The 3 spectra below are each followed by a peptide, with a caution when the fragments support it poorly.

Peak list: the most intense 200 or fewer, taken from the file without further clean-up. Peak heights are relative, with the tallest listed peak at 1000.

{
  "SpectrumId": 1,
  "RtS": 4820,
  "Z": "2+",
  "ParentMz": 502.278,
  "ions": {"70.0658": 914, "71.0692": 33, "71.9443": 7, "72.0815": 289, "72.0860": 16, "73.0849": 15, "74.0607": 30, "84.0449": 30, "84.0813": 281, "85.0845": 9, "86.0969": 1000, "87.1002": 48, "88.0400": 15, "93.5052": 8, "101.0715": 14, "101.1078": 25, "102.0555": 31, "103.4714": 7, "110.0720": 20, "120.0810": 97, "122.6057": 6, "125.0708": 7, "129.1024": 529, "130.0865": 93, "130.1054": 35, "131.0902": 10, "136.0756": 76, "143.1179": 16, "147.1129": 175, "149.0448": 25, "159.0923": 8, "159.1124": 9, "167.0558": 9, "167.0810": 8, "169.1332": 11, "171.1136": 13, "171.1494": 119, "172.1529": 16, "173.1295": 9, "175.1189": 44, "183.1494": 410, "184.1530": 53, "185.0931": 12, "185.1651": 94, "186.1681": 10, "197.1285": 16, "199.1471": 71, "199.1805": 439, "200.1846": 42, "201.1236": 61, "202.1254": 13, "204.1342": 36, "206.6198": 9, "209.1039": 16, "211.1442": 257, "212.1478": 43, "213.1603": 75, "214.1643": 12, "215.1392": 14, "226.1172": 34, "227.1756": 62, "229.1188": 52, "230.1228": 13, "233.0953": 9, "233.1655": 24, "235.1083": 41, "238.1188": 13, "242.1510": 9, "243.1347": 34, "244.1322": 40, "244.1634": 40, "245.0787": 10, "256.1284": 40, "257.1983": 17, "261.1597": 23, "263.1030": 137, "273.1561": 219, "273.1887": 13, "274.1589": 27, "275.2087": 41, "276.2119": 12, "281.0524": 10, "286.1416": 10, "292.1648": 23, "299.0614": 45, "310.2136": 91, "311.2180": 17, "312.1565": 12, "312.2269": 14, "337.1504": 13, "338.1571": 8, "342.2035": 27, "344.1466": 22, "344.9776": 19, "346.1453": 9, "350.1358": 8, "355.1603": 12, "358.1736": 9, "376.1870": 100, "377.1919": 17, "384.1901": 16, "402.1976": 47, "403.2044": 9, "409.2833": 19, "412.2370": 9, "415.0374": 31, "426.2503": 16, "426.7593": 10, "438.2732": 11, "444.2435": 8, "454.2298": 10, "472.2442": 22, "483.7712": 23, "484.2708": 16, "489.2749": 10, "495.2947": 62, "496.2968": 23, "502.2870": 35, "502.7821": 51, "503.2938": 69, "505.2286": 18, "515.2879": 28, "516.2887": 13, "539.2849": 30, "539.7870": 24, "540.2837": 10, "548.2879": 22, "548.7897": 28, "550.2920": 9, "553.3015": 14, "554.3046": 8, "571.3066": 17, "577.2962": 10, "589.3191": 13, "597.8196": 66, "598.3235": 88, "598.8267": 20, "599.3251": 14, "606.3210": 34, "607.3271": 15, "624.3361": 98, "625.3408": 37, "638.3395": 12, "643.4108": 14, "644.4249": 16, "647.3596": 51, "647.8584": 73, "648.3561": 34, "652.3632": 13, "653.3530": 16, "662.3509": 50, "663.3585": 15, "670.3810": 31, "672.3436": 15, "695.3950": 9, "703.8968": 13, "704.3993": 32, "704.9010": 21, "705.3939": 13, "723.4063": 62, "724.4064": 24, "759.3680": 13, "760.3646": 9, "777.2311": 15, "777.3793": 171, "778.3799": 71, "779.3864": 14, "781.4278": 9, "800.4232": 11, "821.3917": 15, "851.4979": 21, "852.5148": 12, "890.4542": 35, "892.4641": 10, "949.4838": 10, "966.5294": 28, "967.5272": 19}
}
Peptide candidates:
- LIDFLES(-18.01)GK - probable
Mods: dehydration on S7
From protein: Probable ATP-dependent RNA helicase DDX17 (DDX17, Q92841)
Ions assigned: y1 at 147.1129, y2 at 204.1342, y3 at 273.1561, y4 at 402.1976, y5 at 515.2879, y6 at 662.3509, y7 at 777.3793, y8 at 890.4542, b2 at 227.1756, b3 at 342.2035, b4 at 489.2749, b7 at 800.4232, y1-H2O at 129.1024, y1-NH3 at 130.0865, y3-NH3 at 256.1284, y4-H2O at 384.1901, y7-H2O at 759.3680, a2 at 199.1805, internal LES(-18.01) at 312.1565, internal IDF at 376.1870, internal DFLE at 505.2286, immonium E-H2O at 84.0449, immonium K-NH3 at 84.0813, immonium L/I at 86.0969, immonium D at 88.0400, immonium K at 101.1078, immonium E at 102.0555, immonium F at 120.0810, immonium K-NH3 iso1 at 85.0845, immonium L/I iso1 at 87.1002, y1-H2O iso1 at 130.1054, y1-NH3 iso1 at 131.0902, a2 iso1 at 200.1846, y3 iso1 at 274.1589, internal IDF iso1 at 377.1919, y4 iso1 at 403.2044, y5 iso1 at 516.2887, y6 iso1 at 663.3585, y7-H2O iso1 at 760.3646, y7 iso1 at 778.3799, y7 iso2 at 779.3864

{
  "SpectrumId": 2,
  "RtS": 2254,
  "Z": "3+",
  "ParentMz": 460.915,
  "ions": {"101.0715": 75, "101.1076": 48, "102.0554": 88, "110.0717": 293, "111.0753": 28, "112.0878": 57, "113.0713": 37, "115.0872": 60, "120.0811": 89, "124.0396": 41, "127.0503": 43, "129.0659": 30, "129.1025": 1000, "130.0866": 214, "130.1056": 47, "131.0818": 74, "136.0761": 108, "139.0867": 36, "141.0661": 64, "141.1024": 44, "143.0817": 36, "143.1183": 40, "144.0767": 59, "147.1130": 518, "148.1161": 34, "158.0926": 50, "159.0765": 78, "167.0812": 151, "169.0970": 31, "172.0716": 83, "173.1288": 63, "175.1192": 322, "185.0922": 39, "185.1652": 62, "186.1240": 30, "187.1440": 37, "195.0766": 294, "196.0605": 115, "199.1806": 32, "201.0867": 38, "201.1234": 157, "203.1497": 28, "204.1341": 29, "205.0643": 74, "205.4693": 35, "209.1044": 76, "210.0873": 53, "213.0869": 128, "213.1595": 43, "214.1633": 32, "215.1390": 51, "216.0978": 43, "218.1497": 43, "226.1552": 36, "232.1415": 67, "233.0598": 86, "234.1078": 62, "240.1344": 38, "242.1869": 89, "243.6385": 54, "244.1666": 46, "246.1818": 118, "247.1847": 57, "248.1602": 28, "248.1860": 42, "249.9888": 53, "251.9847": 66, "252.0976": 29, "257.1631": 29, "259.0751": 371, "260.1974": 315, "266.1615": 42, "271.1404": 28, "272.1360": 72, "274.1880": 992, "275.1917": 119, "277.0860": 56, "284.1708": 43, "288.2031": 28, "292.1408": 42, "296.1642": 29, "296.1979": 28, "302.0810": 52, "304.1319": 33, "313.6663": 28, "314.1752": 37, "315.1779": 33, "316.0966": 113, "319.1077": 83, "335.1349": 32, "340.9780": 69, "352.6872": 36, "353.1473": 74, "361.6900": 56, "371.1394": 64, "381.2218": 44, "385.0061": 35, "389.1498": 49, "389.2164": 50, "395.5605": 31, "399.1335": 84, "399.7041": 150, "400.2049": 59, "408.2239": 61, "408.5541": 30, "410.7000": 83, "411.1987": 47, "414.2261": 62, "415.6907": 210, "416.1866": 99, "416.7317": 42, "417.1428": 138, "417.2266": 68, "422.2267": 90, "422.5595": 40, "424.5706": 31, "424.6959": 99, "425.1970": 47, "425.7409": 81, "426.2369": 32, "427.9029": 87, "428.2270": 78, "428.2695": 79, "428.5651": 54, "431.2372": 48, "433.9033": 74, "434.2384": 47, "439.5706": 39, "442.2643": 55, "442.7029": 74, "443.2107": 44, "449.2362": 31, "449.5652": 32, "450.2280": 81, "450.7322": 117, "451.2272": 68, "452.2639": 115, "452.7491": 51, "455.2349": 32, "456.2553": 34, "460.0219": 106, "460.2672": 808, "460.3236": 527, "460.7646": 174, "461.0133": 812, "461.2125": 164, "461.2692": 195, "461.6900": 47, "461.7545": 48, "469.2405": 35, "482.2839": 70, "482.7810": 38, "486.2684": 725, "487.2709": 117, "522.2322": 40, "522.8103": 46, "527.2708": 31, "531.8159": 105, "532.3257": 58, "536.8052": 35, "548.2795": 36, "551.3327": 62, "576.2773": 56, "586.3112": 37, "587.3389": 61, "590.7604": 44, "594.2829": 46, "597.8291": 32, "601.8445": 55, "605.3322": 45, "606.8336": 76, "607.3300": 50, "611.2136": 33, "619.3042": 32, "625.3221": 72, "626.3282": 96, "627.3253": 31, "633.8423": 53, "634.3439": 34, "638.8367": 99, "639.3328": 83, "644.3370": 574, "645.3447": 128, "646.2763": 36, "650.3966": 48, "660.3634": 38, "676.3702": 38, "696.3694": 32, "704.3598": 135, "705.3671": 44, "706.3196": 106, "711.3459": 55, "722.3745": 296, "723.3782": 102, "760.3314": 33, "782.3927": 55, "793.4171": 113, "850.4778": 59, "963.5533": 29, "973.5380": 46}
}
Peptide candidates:
- NGM(+15.99)VLKPH(+57.02)FHK - favoured
- NGM(+15.99)VLKPHFH(+57.02)K - outside chance
The peaks do not settle the modification site.
Ions assigned for the first candidate: y1 at 147.1130, y2 at 284.1708, y3 at 431.2372, y4 at 625.3221, y5 at 722.3745, y5++ at 361.6900, y6 at 850.4778, y6++ at 425.7409, y7 at 963.5533, y7++ at 482.2839, y8++ at 531.8159, y9++ at 605.3322, y10++ at 633.8423, b2 at 172.0716, b3 at 319.1077, y1-H2O at 129.1025, y1-NH3 at 130.0866, y2-H2O at 266.1615, y6-NH3++ at 417.2266, y10-CH4SO++ at 601.8445, b3-NH3 at 302.0810, a2 at 144.0767, prec-NH3+++ at 455.2349, immonium K at 101.1076, immonium H at 110.0717, immonium F at 120.0811, immonium H iso1 at 111.0753, y1-H2O iso1 at 130.1056, y1 iso1 at 148.1161, y7++ iso1 at 482.7810, y10++ iso1 at 634.3439, y5 iso1 at 723.3782

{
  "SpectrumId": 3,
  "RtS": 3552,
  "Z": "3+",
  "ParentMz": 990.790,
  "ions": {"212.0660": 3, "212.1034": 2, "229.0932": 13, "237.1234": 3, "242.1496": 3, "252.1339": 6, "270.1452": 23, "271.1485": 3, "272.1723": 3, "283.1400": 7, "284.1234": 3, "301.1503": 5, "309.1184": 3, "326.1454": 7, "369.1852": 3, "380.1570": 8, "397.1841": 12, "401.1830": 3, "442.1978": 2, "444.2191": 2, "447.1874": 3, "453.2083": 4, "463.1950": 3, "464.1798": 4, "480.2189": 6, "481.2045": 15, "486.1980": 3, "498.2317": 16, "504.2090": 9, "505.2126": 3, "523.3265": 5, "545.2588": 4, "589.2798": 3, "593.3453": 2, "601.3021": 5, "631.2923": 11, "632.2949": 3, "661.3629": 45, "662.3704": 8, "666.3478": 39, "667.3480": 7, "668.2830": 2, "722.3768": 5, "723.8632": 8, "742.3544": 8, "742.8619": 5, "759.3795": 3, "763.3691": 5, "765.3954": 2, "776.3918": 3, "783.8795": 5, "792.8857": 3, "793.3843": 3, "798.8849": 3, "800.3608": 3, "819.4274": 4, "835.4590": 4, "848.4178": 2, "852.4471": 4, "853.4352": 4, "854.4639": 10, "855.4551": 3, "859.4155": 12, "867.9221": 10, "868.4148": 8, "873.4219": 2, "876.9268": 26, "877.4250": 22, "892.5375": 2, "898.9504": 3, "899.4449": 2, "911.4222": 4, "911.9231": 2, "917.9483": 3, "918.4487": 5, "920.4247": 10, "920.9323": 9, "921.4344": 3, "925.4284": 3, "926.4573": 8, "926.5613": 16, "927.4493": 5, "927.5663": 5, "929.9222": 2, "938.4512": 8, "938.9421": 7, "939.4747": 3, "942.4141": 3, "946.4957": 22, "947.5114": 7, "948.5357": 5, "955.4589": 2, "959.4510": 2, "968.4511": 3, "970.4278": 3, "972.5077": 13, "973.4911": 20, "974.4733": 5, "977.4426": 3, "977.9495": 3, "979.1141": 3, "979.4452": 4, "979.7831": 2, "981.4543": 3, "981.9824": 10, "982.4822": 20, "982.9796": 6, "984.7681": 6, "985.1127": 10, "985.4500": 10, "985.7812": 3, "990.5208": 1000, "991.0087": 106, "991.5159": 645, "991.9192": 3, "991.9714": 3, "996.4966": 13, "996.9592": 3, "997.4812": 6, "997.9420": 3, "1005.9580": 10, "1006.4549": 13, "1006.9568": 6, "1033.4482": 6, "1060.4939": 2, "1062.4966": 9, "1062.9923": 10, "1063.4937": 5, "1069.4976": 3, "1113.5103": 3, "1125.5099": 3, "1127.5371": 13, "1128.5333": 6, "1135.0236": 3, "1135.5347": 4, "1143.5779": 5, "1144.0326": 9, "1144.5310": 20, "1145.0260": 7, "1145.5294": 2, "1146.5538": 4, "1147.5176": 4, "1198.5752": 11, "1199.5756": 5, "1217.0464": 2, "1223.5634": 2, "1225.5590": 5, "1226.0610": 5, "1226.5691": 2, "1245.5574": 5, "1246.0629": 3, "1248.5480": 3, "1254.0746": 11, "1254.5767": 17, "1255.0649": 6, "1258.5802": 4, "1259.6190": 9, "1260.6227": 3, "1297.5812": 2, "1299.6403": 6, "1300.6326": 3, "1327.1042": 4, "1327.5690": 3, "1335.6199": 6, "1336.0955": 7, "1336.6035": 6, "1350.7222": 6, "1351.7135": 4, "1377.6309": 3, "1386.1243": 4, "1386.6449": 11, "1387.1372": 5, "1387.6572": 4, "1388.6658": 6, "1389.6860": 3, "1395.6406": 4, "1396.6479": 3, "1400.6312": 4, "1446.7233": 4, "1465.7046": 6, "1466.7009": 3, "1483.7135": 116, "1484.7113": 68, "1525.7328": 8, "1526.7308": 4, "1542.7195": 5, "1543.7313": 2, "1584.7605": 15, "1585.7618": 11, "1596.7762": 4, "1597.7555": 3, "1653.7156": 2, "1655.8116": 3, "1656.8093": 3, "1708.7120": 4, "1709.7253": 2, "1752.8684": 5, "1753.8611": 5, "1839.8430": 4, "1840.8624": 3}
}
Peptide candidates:
- QATYGYYLGNPAEFHDSSDH(+57.02)HTFKK - outside chance
- QATYGYYLGNPAEFHDSSDHH(+57.02)TFKK - outside chance
The peaks do not settle the modification site.
Ions assigned for the first candidate: y4 at 523.3265, y6 at 854.4639, y10 at 1258.5802, y11 at 1395.6406, y12 at 1542.7195, y15 at 1839.8430, y15++ at 920.4247, y16++ at 977.4426, y17++ at 1005.9580, y18++ at 1062.4966, y19++ at 1144.0326, y20++ at 1225.5590, y21++ at 1254.0746, y22++ at 1335.6199, y23++ at 1386.1243, b3 at 301.1503, y11-H2O at 1377.6309, y15-H2O++ at 911.4222, y16-H2O++ at 968.4511, y17-H2O++ at 996.9592, y19-H2O++ at 1135.0236, y20-NH3++ at 1217.0464, y21-NH3++ at 1245.5574, y22-NH3++ at 1327.1042, b3-H2O at 283.1400, b3-NH3 at 284.1234, b4-NH3 at 447.1874, b5-NH3 at 504.2090, b10-H2O at 1113.5103, b5-NH3 iso1 at 505.2126, y15-H2O++ iso1 at 911.9231, y15++ iso1 at 920.9323, y15++ iso2 at 921.4344, y16++ iso1 at 977.9495, y17++ iso1 at 1006.4549, y17++ iso2 at 1006.9568, y18++ iso1 at 1062.9923, y18++ iso2 at 1063.4937, y19-H2O++ iso1 at 1135.5347, y19++ iso1 at 1144.5310, y19++ iso2 at 1145.0260, y19++ iso3 at 1145.5294, y20++ iso1 at 1226.0610, y20++ iso2 at 1226.5691, y21-NH3++ iso1 at 1246.0629, y21++ iso1 at 1254.5767, y11 iso1 at 1396.6479, y12 iso1 at 1543.7313

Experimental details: The material is from Homo sapiens. Proteins were cut into peptides with trypsin. Spectra were acquired by HCD fragmentation; the instrument was Q Exactive HF.